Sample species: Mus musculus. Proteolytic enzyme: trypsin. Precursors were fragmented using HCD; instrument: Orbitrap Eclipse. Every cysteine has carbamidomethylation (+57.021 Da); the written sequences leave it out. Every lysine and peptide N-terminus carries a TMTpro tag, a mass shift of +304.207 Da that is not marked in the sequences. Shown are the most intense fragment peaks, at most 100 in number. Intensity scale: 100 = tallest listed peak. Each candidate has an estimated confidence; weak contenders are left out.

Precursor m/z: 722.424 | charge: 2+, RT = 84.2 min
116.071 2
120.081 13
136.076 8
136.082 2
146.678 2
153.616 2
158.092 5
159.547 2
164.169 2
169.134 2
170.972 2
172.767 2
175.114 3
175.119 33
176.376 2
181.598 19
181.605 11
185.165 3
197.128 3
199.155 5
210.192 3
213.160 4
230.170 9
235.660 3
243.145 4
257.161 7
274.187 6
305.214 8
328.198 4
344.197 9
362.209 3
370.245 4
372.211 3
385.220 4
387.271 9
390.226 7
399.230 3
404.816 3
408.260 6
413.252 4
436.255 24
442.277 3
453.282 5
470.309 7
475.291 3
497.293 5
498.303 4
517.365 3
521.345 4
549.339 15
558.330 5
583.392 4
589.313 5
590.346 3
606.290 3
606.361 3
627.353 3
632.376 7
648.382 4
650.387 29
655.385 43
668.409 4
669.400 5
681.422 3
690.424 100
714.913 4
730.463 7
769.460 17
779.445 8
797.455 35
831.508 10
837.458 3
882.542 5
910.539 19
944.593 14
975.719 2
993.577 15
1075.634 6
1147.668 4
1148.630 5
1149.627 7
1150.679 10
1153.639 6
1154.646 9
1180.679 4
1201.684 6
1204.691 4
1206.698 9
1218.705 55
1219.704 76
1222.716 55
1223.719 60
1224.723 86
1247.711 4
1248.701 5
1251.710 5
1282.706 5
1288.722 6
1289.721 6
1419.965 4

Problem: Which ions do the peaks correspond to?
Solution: 120.08 imm F | 158.09 y1-NH3 | 175.12 y1 | 257.16 y2-NH3 | 274.19 y2 | 305.21 intact tag | 344.20 int LTF-H2O | 362.21 int LTF | 370.25 y3-NH3 | 387.27 y3 | 408.26 a1 | 436.26 b1 | 470.31 y4-CH4SO | 475.29 int LTFL | 521.35 a2 | 549.34 b2 | 583.39 y5-CH4SO | 632.38 b3-H2O | 650.39 b3 | 690.42 parent-CH4SO^2 | 730.46 y6-CH4SO | 769.46 a4 | 779.45 b4-H2O | 797.46 b4 | 831.51 y7-CH4SO | 882.54 a5 | 910.54 b5 | 944.59 y8-CH4SO | 993.58 b6-CH4SO | 1251.71 b8-H2O

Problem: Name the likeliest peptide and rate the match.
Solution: MLTFLM(+15.99)LVR, 0.99

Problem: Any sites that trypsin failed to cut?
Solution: No missed cleavages.

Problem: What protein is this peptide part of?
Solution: Cullin-associated NEDD8-dissociated protein 1 (Cand1, Q6ZQ38), residues 1121 to 1129.

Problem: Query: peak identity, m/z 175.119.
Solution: Peak m/z 175.119 -> y1: the last residue (R), charge 1+.